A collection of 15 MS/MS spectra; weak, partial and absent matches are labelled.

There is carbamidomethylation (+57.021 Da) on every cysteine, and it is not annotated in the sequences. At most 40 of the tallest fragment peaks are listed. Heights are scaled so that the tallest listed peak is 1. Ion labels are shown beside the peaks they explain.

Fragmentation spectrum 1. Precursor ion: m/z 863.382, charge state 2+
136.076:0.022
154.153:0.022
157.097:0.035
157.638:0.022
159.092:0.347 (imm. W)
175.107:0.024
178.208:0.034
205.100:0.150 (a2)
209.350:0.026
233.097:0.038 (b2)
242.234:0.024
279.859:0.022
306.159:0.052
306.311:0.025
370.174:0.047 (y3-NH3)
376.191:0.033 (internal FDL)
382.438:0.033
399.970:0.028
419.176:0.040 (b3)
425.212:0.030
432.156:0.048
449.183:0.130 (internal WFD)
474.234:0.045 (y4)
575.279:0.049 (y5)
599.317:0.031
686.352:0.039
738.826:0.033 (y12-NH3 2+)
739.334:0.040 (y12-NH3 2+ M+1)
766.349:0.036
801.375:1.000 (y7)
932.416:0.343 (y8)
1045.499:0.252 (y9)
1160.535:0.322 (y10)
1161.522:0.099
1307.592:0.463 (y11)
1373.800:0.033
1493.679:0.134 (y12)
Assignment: TMWFDLMPETSPRD
Match probability: 99%
Also possible: none found
Molecular formula: C76H112N18O24S2
Bonds covered: 8 of 13
Protein's organism: Trichoplusia ni
Neutral mass: 1724.749 Da

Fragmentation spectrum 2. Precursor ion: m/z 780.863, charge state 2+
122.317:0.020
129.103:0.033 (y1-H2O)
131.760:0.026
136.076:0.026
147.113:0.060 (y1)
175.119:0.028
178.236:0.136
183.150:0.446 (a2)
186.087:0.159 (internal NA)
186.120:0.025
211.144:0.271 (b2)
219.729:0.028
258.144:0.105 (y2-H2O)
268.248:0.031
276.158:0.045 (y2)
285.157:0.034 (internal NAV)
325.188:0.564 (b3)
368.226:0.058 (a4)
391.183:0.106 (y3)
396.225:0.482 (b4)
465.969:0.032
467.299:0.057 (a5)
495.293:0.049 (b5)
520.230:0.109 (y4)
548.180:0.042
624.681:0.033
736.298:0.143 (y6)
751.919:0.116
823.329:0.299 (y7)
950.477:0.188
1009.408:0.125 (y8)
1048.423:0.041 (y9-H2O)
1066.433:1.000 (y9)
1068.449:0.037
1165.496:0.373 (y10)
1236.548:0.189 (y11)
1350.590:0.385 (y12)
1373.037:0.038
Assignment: PLNAVGWSSEEDEK
Match probability: 99%
Also possible: none found
Molecular formula: C67H101N17O26
Bonds covered: 11 of 13
Protein's organism: Trichoplusia ni
Neutral mass: 1559.711 Da

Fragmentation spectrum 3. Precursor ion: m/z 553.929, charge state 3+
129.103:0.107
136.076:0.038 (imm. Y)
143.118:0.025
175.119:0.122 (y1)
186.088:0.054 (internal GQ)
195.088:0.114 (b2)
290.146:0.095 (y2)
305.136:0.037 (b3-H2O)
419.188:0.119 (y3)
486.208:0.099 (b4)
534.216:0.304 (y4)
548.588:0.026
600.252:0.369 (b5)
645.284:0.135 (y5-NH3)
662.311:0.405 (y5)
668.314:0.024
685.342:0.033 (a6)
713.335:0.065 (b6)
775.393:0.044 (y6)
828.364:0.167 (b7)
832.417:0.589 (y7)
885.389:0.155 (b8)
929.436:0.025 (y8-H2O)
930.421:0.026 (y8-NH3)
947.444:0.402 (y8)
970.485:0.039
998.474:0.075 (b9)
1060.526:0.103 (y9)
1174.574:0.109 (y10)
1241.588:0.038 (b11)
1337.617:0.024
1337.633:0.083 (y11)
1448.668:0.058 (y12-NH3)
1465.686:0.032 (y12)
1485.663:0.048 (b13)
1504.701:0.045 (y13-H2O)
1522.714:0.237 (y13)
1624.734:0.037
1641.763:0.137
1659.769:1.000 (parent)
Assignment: HGQYNIDGLKDEDR
Match probability: 99%
Also possible: none found
Molecular formula: C69H106N22O26
Bonds covered: 13 of 13
Protein's organism: Trichoplusia ni
Neutral mass: 1658.765 Da

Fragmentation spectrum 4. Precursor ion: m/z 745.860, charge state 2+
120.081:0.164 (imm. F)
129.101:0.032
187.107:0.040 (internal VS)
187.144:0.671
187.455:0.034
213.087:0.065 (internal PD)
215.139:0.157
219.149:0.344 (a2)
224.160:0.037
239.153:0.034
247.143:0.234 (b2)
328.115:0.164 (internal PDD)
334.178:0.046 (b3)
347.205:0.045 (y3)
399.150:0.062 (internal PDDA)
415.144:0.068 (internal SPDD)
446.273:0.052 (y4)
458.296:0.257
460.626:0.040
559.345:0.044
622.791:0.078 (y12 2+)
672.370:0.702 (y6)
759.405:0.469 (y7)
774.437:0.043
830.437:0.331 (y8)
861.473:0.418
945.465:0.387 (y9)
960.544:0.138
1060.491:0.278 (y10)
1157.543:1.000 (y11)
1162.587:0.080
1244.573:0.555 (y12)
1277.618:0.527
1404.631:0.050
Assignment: FVSPDDASPEVTAR
Match probability: 99%
Also possible: none found
Molecular formula: C64H99N17O24
Bonds covered: 9 of 13
Protein's organism: Trichoplusia ni
Neutral mass: 1489.705 Da

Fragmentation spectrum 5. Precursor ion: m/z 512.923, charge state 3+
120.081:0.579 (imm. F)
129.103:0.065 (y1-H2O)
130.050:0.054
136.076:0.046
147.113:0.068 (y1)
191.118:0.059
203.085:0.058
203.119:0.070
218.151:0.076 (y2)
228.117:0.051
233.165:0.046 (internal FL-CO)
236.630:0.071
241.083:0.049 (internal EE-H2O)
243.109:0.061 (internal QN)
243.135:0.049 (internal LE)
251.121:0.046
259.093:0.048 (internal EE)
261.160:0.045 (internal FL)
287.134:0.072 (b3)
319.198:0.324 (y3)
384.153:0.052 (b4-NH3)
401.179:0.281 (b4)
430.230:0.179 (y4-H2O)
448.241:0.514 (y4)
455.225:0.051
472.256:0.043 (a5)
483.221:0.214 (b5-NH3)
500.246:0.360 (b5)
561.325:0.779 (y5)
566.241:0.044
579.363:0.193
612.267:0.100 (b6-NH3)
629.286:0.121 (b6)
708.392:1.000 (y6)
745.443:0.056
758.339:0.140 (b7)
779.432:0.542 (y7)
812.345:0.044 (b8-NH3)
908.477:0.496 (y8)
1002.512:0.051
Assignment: TGQNVEEAFLETAK
Match probability: 99%
Also possible: none found
Molecular formula: C66H105N17O25
Bonds covered: 11 of 13
Neutral mass: 1535.747 Da

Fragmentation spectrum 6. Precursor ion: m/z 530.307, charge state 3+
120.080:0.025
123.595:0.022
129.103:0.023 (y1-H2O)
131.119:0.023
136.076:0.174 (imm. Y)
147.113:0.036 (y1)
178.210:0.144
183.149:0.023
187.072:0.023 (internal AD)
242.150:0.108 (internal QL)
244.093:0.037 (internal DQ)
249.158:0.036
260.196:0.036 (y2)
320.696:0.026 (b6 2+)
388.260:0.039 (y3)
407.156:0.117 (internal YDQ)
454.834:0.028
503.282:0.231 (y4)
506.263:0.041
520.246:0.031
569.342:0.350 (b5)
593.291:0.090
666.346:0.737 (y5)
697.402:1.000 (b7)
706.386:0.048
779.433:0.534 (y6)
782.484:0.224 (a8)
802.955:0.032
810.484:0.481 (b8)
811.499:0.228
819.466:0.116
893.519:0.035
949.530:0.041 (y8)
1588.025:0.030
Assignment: RILADAGLLYDQLK
Match probability: 50%
Also possible: RLLADAGLLYDQLK (50%)
The sequence fits with Ile and with Leu.
Neutral mass: 1587.899 Da

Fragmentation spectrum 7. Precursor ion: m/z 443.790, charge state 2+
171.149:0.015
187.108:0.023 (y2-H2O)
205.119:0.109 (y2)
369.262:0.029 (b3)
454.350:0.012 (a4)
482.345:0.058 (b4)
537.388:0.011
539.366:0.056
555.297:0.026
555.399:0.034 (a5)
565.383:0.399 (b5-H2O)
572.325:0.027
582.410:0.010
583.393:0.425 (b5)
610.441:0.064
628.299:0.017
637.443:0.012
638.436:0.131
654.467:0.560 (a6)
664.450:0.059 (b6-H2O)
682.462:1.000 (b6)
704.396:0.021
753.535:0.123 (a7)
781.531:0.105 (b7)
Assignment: RVLLTVVS
Match probability: 99%
Also possible: none found
Molecular formula: C40H75N11O11
Bonds covered: 5 of 7
Protein's organism: Trichoplusia ni
Neutral mass: 885.565 Da

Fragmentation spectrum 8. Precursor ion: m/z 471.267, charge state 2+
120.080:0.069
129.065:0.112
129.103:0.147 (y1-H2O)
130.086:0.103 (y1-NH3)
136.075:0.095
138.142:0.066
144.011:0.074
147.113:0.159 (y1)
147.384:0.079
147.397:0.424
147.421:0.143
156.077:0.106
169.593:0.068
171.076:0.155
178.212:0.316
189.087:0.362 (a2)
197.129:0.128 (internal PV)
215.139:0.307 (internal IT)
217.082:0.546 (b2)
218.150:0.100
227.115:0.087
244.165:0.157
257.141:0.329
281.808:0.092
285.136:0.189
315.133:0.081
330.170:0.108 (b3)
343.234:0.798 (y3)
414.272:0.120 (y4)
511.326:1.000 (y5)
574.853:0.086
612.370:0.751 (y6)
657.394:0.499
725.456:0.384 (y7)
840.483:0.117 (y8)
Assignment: TDITPAPVK
Match probability: 99%
Also possible: none found
Molecular formula: C42H72N10O14
Bonds covered: 7 of 8
Protein's organism: Trichoplusia ni
Neutral mass: 940.519 Da

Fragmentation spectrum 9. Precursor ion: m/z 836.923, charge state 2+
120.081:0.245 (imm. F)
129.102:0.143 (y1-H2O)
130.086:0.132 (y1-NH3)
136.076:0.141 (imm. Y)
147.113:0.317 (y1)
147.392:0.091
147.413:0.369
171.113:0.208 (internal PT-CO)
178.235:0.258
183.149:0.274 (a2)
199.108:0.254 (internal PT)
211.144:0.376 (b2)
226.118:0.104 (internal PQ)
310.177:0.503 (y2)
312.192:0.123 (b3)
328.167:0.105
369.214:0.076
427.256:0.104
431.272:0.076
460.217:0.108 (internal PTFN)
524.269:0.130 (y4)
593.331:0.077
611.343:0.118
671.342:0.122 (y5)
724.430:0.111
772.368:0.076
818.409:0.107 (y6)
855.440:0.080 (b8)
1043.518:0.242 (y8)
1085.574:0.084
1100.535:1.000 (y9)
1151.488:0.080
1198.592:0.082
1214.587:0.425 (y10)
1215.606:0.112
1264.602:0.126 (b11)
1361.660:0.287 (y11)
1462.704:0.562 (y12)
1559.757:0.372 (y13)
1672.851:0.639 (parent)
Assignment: LPTFNGPQFFDVYK
Match probability: 99%
Also possible: none found
Molecular formula: C82H113N17O21
Bonds covered: 12 of 13
Protein's organism: Trichoplusia ni
Neutral mass: 1671.831 Da

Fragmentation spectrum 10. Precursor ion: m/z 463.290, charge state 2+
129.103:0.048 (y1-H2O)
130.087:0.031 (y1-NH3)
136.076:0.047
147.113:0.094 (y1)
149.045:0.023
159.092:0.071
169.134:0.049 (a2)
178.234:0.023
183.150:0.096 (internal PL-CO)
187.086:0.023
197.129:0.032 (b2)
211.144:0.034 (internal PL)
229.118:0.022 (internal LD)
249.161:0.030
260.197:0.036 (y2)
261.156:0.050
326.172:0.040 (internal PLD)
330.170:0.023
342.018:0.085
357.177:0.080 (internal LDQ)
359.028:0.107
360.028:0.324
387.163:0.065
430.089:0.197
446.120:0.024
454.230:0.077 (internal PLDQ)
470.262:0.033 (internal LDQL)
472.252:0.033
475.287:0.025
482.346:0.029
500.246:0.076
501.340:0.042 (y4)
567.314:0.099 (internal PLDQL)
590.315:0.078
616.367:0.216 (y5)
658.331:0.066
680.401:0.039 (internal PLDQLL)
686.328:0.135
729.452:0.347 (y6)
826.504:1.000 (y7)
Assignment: VPLDQLLK
Match probability: 99%
Also possible: none found
Molecular formula: C43H76N10O12
Bonds covered: 6 of 7
Protein's organism: Trichoplusia ni
Neutral mass: 924.565 Da

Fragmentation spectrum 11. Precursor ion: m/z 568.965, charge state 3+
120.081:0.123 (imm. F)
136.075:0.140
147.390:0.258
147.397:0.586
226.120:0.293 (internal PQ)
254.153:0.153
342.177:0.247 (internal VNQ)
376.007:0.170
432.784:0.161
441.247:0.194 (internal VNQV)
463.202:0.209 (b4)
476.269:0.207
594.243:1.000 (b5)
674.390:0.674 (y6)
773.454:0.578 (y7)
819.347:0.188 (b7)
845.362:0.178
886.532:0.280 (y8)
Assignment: M[Oxidation]APFMPQIVNQVVSK
Match probability: 80%
Also possible: MAPFM[Oxidation]PQIVNQVVSK (10%)
These differ only in where the modification sits.
Protein's organism: Trichoplusia ni
Neutral mass: 1703.873 Da

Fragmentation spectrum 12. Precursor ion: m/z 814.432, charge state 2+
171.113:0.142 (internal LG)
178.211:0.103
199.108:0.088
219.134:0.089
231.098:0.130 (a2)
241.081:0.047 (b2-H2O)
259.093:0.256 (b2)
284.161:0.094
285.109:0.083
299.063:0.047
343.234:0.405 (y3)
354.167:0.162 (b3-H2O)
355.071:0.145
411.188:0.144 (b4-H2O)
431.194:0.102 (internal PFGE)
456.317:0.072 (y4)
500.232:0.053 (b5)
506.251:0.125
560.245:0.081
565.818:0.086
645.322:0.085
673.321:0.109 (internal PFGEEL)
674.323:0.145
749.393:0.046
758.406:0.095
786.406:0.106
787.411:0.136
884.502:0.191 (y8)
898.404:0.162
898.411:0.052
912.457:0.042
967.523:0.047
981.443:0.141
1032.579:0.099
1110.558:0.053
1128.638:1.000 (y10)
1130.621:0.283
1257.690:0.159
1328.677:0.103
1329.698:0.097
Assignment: EELGAPFGEELLPVK
Match probability: 90%
Also possible: none found
Molecular formula: C75H118N16O24
Bonds covered: 5 of 14
Protein's organism: Trichoplusia ni
Neutral mass: 1626.849 Da

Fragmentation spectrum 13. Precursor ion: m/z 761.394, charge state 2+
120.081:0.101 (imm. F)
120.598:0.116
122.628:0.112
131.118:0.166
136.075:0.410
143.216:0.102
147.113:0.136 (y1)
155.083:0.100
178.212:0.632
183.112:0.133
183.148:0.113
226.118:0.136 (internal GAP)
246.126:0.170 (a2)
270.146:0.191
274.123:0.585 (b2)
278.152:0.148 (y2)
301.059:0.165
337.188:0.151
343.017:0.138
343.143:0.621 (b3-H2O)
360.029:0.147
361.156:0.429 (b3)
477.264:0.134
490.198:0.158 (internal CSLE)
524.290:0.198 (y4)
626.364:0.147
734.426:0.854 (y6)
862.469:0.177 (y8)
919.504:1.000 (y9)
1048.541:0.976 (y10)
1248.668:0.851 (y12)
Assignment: ICSLEGGAPLFVMK
Match probability: 99%
Also possible: none found
Molecular formula: C68H112N16O19S2
Bonds covered: 9 of 13
Protein's organism: Trichoplusia ni
Neutral mass: 1520.773 Da

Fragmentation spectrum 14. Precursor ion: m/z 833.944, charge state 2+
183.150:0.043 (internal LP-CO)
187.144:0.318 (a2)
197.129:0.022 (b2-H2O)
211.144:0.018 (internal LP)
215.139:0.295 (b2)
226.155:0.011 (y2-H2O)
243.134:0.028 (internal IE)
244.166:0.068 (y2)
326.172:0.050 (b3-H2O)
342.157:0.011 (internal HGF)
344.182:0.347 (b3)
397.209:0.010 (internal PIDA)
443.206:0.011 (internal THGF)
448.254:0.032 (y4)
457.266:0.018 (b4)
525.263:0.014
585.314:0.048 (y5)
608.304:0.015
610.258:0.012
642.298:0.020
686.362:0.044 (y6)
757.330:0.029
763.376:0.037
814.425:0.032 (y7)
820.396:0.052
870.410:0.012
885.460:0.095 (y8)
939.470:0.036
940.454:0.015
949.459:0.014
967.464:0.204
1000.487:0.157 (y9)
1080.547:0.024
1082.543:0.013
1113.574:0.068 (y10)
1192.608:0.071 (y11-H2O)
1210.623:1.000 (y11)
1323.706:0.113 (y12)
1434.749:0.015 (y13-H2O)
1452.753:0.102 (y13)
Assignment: TIELPIDAQTHGFPK
Match probability: 99%
Also possible: none found
Molecular formula: C76H119N19O23
Bonds covered: 11 of 14
Protein's organism: Trichoplusia ni
Neutral mass: 1665.873 Da

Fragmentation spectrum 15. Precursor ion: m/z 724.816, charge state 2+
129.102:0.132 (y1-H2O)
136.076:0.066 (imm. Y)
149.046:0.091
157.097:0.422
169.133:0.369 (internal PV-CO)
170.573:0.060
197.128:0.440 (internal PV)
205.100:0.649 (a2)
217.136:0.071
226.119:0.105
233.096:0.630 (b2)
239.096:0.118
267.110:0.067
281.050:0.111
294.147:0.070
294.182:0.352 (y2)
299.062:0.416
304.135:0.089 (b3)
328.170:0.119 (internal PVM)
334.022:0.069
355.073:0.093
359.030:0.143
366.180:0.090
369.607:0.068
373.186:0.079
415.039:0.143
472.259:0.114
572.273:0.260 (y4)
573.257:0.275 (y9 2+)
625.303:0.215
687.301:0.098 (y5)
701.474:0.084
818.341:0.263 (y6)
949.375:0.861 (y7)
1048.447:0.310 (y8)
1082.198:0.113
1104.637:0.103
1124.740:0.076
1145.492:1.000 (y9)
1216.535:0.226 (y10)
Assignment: TMAPVMMDYDFK
Match probability: 99%
Also possible: none found
Molecular formula: C64H97N13O19S3
Bonds covered: 8 of 11
Neutral mass: 1447.617 Da

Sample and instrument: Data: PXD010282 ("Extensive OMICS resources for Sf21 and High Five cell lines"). Species listed for the study: Spodoptera frugiperda and Trichoplusia ni. Digestion of the proteins employed trypsin. The peak lists were processed by MaxQuant, which moves fragments of known charge to their 1+ m/z.